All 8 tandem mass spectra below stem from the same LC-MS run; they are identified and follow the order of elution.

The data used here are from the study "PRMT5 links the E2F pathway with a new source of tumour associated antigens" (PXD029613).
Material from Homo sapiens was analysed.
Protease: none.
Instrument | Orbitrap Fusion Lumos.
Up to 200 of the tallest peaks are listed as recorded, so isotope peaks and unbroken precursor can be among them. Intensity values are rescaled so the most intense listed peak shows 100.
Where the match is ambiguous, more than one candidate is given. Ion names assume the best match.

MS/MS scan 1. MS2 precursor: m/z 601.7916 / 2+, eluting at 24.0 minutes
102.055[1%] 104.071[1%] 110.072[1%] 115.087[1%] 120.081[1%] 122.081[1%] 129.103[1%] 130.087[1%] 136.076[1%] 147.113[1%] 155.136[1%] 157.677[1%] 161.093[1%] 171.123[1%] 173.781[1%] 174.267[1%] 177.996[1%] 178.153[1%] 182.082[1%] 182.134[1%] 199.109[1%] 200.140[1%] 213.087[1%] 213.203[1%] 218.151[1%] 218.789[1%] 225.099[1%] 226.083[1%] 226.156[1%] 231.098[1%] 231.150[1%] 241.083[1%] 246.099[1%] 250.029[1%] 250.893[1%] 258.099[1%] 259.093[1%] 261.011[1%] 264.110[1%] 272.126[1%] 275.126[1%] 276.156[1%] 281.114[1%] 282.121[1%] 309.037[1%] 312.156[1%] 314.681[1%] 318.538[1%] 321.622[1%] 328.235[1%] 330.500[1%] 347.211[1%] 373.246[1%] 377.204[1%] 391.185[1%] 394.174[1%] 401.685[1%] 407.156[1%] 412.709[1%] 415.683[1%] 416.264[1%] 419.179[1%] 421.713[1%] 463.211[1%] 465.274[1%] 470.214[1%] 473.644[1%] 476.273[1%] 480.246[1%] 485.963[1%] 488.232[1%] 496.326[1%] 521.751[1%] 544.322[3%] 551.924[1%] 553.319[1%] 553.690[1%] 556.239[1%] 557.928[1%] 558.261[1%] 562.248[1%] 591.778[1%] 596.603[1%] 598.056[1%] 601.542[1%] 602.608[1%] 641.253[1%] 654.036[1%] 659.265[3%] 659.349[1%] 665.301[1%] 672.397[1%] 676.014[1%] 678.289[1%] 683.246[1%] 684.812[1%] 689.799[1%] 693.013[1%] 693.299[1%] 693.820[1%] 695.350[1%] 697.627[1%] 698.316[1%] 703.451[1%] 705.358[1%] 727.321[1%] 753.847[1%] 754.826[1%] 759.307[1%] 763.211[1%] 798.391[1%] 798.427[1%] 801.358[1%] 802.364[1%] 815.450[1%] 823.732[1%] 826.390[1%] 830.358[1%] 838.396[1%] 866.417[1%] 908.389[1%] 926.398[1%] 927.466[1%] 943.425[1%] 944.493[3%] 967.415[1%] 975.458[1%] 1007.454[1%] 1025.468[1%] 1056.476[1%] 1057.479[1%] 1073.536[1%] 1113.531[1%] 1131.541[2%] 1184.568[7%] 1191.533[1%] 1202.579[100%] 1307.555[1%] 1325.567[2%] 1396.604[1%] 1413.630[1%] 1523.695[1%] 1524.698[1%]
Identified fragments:
161.093 → y2
416.264 → y4
544.322 → y5
659.349 → y6
815.450 → y7
944.493 → y8
1073.536 → y9
259.093 → b2
659.265 → b5
943.425 → b7
521.751 → b8²⁺
1113.531 → b9
798.427 → y7-NH3
927.466 → y8-NH3
241.083 → b2-H2O
641.253 → b5-H2O
321.622 → b5-NH3²⁺
926.398 → b7-NH3
463.211 → b7-H2O²⁺
1025.468 → b8-NH3
102.055 → a1
231.098 → a2
1202.579 → precursor
Peptide: EEERDQRVAA
How sure: 90%
Lower-ranked matches: nothing close
Monoisotopic mass: 1201.5687 Da
Bonds covered: 9 of 9

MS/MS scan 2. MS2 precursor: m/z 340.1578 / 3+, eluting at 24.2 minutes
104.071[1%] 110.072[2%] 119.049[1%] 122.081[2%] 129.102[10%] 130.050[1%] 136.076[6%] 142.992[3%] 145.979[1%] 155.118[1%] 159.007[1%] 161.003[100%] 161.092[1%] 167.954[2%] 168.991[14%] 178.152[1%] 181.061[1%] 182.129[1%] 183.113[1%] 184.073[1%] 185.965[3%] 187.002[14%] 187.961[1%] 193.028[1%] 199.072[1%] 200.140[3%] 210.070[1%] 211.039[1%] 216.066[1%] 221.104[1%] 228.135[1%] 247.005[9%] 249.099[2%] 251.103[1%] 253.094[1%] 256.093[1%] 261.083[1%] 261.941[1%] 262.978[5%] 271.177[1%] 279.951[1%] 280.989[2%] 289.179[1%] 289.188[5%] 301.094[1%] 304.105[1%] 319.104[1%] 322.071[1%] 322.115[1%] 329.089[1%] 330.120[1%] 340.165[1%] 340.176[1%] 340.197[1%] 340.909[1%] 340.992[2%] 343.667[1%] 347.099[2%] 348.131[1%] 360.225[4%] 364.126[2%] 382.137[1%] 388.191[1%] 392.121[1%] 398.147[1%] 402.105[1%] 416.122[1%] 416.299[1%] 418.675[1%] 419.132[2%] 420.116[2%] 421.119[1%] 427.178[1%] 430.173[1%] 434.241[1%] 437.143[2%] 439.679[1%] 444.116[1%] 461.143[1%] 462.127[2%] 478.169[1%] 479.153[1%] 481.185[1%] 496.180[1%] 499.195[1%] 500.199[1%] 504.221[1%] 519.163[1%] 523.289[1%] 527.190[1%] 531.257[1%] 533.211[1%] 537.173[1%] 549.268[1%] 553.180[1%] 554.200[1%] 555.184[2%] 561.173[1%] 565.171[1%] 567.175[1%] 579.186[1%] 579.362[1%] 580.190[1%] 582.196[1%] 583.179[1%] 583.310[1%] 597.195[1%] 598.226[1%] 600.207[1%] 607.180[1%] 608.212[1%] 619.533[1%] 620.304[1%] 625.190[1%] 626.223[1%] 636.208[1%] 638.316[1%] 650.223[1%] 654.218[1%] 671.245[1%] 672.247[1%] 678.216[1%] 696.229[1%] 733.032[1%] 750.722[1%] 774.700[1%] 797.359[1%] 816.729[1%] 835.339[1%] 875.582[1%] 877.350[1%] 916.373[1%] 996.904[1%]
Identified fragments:
161.092 → y2
289.188 → y3
360.225 → y4
523.289 → y5
638.316 → y6
388.191 → y7²⁺
496.180 → b4
330.120 → b5²⁺
271.177 → y3-H2O
620.304 → y6-H2O
364.126 → b3-NH3
478.169 → b4-H2O
479.153 → b4-NH3
110.072 → Imm-H
136.076 → Imm-Y
Peptide: NEHDYAKAA
How sure: 90%
Lower-ranked matches: nothing close
Monoisotopic mass: 1017.4516 Da
Bonds covered: 6 of 8

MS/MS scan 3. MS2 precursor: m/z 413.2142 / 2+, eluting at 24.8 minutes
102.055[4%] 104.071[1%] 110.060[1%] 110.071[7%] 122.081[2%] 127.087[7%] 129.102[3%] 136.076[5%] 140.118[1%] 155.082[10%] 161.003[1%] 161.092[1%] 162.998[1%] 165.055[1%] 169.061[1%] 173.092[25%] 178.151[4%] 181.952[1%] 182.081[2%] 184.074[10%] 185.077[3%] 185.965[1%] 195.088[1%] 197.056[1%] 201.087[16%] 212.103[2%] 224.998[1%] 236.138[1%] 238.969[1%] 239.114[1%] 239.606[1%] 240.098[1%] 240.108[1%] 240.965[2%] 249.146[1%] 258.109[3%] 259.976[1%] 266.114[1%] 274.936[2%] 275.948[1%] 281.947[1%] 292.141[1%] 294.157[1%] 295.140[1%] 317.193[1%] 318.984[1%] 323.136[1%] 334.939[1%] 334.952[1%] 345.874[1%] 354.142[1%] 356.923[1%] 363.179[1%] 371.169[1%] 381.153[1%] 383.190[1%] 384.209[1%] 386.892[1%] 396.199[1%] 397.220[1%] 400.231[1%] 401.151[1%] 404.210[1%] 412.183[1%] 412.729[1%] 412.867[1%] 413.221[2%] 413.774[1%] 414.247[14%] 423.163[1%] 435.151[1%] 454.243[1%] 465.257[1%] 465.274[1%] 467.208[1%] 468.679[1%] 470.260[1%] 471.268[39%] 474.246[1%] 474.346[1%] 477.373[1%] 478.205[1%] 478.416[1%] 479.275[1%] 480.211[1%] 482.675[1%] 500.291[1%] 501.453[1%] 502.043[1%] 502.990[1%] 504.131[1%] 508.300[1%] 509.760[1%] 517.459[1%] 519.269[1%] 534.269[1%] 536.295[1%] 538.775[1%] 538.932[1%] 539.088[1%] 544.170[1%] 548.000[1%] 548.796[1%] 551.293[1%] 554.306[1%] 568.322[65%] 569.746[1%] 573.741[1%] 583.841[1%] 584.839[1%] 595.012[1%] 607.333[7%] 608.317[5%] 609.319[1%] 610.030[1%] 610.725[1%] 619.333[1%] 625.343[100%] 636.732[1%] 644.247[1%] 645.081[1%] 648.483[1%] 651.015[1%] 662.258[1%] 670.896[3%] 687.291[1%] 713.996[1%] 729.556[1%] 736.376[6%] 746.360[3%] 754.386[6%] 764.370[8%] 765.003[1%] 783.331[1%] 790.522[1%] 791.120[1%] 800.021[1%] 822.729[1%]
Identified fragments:
161.092 → y2
317.193 → y3
471.268 → y5
236.138 → y5²⁺
568.322 → y6
625.343 → y7
754.386 → y8
201.087 → b2
258.109 → b3
736.376 → b8
397.220 → y4-NH3
454.243 → y5-NH3
551.293 → y6-NH3
608.317 → y7-NH3
240.098 → b3-H2O
173.092 → a2
404.210 → precursor-H2O²⁺
127.087 → internal-GP-CO
155.082 → internal-GP
212.103 → internal-GPG
479.275 → internal-PGPRA
102.055 → Imm-E
609.319 → y7-NH3+i
Peptide: AEGPGPRAA
How sure: 99%
Lower-ranked matches: nothing close
Monoisotopic mass: 824.4141 Da
Bonds covered: 7 of 8

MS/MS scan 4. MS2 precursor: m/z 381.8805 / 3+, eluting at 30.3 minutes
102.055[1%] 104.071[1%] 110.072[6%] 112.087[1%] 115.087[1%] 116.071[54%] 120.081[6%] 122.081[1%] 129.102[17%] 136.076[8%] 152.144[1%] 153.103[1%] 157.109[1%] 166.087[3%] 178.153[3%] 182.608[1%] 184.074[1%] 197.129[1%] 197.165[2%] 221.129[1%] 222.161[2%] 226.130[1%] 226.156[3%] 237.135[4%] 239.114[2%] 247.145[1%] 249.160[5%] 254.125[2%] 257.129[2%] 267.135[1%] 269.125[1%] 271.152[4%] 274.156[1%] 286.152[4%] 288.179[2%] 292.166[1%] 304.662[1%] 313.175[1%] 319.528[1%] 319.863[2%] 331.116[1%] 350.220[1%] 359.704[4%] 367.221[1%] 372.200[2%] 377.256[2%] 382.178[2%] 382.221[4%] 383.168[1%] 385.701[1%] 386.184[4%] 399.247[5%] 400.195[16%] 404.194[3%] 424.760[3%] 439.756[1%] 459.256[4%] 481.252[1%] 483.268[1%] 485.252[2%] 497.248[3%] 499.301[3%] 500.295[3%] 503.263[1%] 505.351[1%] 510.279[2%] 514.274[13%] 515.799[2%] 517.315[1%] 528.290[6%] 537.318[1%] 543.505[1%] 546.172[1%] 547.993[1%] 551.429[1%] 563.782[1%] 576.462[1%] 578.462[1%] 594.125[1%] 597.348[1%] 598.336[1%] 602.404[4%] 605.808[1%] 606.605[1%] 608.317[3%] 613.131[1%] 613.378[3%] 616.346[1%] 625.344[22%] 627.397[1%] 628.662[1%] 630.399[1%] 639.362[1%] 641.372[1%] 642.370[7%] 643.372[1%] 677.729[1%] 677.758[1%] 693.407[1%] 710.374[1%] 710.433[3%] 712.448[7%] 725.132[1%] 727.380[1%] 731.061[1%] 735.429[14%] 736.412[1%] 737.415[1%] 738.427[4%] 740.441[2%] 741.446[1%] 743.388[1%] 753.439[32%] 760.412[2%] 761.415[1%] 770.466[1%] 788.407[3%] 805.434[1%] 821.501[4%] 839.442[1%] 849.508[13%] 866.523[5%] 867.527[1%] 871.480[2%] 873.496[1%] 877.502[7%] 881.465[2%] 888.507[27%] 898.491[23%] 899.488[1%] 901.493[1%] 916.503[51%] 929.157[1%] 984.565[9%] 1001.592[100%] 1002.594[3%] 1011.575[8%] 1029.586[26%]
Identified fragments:
166.087 → y1
267.135 → y2
404.194 → y3
503.263 → y4
616.346 → y5
271.152 → b2
399.247 → b3
528.290 → b4
641.372 → b5
740.441 → b6
877.502 → b7
386.184 → y3-H2O
485.252 → y4-H2O
598.336 → y5-H2O
727.380 → y6-H2O
254.125 → b2-NH3
510.279 → b4-H2O
500.295 → a4
613.378 → a5
712.448 → a6
849.508 → a7
102.055 → Imm-E
110.072 → Imm-H
112.087 → Imm-R-NH3
120.081 → Imm-F
741.446 → b6+i
Peptide: RNKEIVHTF
How sure: 90%
Lower-ranked matches: nothing close
Monoisotopic mass: 1142.6196 Da
Bonds covered: 7 of 8

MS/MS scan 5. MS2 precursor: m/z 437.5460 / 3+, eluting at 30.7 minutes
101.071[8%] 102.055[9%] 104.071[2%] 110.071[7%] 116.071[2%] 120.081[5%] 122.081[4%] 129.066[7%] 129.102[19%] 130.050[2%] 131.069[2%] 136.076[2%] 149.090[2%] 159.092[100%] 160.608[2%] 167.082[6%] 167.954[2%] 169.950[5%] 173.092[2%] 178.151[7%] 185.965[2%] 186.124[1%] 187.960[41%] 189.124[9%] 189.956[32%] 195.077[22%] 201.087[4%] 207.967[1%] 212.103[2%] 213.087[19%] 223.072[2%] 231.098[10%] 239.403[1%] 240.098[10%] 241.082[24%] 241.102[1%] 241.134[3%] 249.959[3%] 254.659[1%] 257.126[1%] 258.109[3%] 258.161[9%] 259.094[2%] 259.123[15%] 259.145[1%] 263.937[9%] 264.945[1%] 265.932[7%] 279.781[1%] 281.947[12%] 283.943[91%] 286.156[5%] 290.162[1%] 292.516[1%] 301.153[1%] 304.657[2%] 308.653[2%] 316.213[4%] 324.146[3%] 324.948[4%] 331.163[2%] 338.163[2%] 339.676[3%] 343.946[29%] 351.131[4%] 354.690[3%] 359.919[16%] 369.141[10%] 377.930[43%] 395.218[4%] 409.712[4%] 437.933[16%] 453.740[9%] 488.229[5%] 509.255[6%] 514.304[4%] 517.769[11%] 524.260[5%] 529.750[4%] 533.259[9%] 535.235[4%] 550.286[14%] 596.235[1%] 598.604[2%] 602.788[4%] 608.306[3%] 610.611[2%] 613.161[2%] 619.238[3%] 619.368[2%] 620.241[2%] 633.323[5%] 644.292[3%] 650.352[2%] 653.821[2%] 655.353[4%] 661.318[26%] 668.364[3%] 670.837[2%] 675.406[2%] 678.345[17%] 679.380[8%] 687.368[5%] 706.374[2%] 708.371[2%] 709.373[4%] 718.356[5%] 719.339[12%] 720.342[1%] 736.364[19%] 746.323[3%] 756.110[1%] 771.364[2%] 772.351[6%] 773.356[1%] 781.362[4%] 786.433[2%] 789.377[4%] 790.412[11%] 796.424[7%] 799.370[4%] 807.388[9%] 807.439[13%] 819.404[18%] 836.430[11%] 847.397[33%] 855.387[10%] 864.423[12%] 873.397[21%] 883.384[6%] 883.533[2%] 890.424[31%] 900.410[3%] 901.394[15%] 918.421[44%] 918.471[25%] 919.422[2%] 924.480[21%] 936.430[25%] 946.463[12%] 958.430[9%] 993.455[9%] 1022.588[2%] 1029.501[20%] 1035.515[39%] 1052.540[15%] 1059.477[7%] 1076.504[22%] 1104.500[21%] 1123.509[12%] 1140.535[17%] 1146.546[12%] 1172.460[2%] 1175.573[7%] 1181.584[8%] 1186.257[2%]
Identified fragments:
189.124 → y2
668.364 → y5
796.424 → y6
924.480 → y7
1052.540 → y8
1181.584 → y9
259.094 → b2
799.370 → b6
936.430 → b7
1035.515 → y8-NH3
241.082 → b2-H2O
369.141 → b3-H2O
781.362 → b6-H2O
918.421 → b7-H2O
1104.500 → b8-H2O
102.055 → a1
231.098 → a2
550.286 → internal-QQRH
608.306 → internal-QRHW
101.071 → Imm-Q
110.071 → Imm-H
159.092 → Imm-W
919.422 → b7-H2O+i
Peptide: EEQQQRHWVA
How sure: 99%
Lower-ranked matches: nothing close
Monoisotopic mass: 1309.6163 Da
Bonds covered: 8 of 9

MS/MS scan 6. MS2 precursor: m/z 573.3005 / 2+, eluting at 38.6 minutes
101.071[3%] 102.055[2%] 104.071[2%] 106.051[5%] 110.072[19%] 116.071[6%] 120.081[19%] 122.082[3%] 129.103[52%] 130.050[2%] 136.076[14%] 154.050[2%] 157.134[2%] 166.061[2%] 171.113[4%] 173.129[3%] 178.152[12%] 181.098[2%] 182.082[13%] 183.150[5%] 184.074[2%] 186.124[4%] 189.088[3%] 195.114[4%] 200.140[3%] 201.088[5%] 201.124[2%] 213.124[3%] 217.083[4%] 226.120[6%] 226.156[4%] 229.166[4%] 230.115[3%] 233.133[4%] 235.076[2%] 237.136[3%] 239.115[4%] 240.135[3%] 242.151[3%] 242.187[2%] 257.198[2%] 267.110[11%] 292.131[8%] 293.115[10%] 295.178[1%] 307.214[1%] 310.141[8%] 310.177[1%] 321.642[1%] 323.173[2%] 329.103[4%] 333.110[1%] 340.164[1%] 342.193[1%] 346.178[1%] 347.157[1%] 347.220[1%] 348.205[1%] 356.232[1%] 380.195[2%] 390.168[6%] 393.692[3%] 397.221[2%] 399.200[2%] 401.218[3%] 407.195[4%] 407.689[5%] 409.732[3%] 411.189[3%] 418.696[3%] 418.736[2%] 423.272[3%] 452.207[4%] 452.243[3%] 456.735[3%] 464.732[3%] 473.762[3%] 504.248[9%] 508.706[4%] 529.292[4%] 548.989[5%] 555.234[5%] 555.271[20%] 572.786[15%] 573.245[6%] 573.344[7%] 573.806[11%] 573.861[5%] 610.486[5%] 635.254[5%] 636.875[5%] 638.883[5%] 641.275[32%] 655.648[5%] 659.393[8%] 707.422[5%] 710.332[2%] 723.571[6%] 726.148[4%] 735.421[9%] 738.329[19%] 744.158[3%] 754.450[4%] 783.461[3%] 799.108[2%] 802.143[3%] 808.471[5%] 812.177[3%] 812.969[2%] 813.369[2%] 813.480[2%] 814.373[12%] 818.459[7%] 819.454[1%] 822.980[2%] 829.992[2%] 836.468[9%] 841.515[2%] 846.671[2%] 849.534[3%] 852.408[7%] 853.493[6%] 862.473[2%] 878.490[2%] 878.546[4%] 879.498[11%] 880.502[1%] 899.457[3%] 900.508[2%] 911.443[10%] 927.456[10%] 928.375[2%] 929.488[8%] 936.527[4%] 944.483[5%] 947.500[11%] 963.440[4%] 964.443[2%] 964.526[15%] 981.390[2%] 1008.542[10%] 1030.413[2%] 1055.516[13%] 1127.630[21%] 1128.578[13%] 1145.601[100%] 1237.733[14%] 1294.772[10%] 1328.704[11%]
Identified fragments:
182.082 → y1
310.141 → y2
411.189 → y3
879.498 → y7
1008.542 → y8
267.110 → b2
380.195 → b3
735.421 → b6
836.468 → b7
418.736 → b7²⁺
964.526 → b8
292.131 → y2-H2O
293.115 → y2-NH3
862.473 → y7-NH3
818.459 → b7-H2O
409.732 → b7-H2O²⁺
947.500 → b8-NH3
473.762 → b8-H2O²⁺
239.115 → a2
707.422 → a6
808.471 → a7
936.527 → a8
1145.601 → precursor
101.071 → Imm-Q
102.055 → Imm-E
110.072 → Imm-H
136.076 → Imm-Y
880.502 → y7+i
Peptide: HELKNLTQY
How sure: 99%
Lower-ranked matches: nothing close
Monoisotopic mass: 1144.5877 Da
Bonds covered: 6 of 8

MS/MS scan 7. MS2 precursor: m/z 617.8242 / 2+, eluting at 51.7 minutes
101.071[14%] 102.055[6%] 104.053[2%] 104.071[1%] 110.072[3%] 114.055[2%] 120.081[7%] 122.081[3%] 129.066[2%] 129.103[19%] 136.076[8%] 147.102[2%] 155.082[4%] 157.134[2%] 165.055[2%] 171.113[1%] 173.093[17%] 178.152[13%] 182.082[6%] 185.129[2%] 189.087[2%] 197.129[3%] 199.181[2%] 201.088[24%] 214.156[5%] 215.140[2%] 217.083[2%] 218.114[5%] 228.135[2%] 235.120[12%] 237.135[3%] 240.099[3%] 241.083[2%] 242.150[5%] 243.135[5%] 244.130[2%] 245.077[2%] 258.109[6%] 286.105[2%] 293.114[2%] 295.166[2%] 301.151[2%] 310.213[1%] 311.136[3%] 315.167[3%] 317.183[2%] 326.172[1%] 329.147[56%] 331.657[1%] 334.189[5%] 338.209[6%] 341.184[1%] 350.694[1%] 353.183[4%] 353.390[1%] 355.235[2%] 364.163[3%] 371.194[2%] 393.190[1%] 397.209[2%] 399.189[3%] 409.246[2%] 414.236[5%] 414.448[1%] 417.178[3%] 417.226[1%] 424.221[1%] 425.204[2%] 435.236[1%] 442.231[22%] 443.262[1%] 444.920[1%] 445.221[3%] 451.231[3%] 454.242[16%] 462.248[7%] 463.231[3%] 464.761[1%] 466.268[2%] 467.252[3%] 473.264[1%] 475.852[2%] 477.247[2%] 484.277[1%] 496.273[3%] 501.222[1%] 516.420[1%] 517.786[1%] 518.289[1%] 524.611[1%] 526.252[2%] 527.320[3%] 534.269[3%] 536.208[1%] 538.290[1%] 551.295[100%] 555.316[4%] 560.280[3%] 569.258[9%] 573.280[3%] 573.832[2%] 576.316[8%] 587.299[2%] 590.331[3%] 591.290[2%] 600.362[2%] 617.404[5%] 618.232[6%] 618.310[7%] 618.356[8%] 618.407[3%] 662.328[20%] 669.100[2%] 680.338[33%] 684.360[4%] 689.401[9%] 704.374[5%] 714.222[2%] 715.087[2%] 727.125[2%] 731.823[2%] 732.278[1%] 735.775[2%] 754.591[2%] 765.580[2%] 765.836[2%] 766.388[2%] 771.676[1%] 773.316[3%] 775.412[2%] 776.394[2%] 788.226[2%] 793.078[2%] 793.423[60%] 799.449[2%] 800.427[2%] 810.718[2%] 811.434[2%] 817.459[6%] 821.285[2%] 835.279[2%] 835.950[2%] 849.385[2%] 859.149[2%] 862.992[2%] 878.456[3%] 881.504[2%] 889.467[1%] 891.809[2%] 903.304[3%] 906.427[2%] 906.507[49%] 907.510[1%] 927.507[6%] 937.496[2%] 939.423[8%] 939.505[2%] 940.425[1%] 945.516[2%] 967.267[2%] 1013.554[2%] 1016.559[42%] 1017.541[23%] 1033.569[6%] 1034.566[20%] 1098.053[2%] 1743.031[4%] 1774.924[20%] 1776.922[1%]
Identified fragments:
218.114 → y2
317.183 → y3
454.242 → y4
551.295 → y5
680.338 → y6
793.423 → y7
906.507 → y8
1034.566 → y9
517.786 → y9²⁺
201.088 → b2
329.147 → b3
442.231 → b4
555.316 → b5
684.360 → b6
1017.541 → b9
534.269 → y5-NH3
662.328 → y6-H2O
775.412 → y7-H2O
776.394 → y7-NH3
1016.559 → y9-H2O
311.136 → b3-H2O
424.221 → b4-H2O
425.204 → b4-NH3
538.290 → b5-NH3
451.231 → b8-NH3²⁺
173.093 → a2
301.151 → a3
414.236 → a4
527.320 → a5
214.156 → internal-QL-CO
215.140 → internal-LE-CO
228.135 → internal-VQ
235.120 → internal-PH
237.135 → internal-HV
240.099 → internal-EQ-H2O
242.150 → internal-QL
243.135 → internal-LE
258.109 → internal-EQ
334.189 → internal-PHV
353.183 → internal-EQL-H2O
355.235 → internal-QLL
364.163 → internal-EPH
371.194 → internal-EQL
462.248 → internal-PHVQ
463.231 → internal-EPHV
477.247 → internal-LEPH
484.277 → internal-EQLL
101.071 → Imm-Q
102.055 → Imm-E
110.072 → Imm-H
907.510 → y8+i
Peptide: AEQLLEPHVQA
How sure: 99%
Lower-ranked matches: nothing close
Monoisotopic mass: 1233.6354 Da
Bonds covered: 8 of 10

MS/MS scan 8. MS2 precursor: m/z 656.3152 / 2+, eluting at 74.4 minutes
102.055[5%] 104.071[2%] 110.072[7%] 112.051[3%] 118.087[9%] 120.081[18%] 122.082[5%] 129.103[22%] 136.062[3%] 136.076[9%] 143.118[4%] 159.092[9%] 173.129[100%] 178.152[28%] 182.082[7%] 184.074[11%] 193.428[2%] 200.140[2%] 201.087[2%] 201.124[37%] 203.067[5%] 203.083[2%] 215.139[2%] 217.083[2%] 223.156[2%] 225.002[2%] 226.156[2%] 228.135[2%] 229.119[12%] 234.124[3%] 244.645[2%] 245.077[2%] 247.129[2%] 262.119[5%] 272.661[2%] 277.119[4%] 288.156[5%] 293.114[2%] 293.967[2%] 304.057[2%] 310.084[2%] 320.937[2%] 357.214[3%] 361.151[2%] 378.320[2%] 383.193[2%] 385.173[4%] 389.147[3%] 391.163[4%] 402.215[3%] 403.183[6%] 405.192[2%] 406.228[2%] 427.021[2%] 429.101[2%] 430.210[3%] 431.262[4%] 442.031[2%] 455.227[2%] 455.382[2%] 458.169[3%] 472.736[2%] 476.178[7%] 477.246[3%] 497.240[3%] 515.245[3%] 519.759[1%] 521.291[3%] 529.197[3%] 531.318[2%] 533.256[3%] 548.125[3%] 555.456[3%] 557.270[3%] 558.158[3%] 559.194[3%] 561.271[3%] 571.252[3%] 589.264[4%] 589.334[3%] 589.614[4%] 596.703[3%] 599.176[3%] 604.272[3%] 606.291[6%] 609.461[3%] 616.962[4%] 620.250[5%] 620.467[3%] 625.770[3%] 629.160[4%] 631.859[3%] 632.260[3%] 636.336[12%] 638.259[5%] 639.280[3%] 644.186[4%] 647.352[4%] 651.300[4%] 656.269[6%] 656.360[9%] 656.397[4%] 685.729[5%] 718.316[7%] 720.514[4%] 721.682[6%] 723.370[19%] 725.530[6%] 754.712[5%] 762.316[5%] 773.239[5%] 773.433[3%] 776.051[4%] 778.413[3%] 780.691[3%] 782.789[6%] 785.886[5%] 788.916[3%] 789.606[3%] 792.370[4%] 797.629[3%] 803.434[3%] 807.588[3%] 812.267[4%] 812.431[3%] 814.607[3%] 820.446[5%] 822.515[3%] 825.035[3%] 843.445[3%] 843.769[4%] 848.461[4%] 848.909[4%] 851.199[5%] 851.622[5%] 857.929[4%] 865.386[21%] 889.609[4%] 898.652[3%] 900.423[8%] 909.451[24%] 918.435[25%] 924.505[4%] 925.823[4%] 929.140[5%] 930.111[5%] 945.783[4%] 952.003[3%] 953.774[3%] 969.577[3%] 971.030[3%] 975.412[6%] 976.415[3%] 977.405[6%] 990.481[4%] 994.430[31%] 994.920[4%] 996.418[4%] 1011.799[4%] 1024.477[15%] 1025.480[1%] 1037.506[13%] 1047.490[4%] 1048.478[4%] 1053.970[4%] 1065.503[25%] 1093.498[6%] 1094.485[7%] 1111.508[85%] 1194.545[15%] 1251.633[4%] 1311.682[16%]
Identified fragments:
118.087 → y1
247.129 → y2
636.336 → y5
723.370 → y6
909.451 → y7
455.227 → y7²⁺
1024.477 → y8
1111.508 → y9
201.124 → b2
288.156 → b3
403.183 → b4
589.264 → b5
918.435 → b8
1065.503 → b9
533.256 → b9²⁺
1194.545 → b10
229.119 → y2-H2O
1093.498 → y9-H2O
1094.485 → y9-NH3
385.173 → b4-H2O
571.252 → b5-H2O
900.423 → b8-H2O
1047.490 → b9-H2O
1048.478 → b9-NH3
173.129 → a2
561.271 → a5
1037.506 → a9
203.067 → internal-SD
234.124 → internal-NF-CO
262.119 → internal-NF
277.119 → internal-FE
389.147 → internal-SDW
391.163 → internal-NFE
402.215 → internal-WSK
476.178 → internal-SDWS
477.246 → internal-SKNF
102.055 → Imm-E
120.081 → Imm-F
159.092 → Imm-W
1025.480 → y8+i
Peptide: SISDWSKNFEV
How sure: 99%
Lower-ranked matches: nothing close
Monoisotopic mass: 1310.6143 Da
Bonds covered: 8 of 10